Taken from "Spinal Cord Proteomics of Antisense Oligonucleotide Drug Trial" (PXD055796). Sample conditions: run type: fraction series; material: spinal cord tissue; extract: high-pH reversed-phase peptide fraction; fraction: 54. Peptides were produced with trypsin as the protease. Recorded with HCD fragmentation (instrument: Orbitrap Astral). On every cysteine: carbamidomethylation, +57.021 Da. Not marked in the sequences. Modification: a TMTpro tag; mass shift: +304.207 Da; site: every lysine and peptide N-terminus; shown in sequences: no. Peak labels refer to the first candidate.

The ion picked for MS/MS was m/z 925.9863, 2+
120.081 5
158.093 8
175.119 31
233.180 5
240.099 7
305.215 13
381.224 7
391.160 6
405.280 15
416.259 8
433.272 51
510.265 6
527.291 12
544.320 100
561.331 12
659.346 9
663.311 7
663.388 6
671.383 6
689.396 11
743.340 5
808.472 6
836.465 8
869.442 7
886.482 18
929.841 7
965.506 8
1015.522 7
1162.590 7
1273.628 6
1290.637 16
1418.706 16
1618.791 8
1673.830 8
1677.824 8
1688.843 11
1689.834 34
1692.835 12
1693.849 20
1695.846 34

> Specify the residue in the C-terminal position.
The residue is arginine (R).

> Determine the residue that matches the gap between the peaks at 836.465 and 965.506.
The distance between the peaks is 129.041, which fits the residue mass of glutamate (E), 129.043.

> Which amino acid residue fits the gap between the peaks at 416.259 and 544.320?
The interval measures 128.061 and matches glutamine (Q), residue mass 128.059.

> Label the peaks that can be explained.
175.119 -> y1 | 416.259 -> y3 | 544.320 -> y4 | 659.346 -> y5 | 886.482 -> y7 | 1015.522 -> y8 | 1162.590 -> y9 | 1290.637 -> y10 | 1418.706 -> y11 | 433.272 -> b1 | 561.331 -> b2 | 689.396 -> b3 | 836.465 -> b4 | 965.506 -> b5 | 158.093 -> y1-NH3 | 527.291 -> y4-NH3 | 869.442 -> y7-NH3 | 1273.628 -> y10-NH3 | 671.383 -> b3-H2O | 405.280 -> a1 | 391.160 -> FEN internal | 120.081 -> imm(F) | 305.215 -> cleaved tag

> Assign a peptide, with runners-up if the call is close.
1) QQQFENLDQQLR (confidence 99%)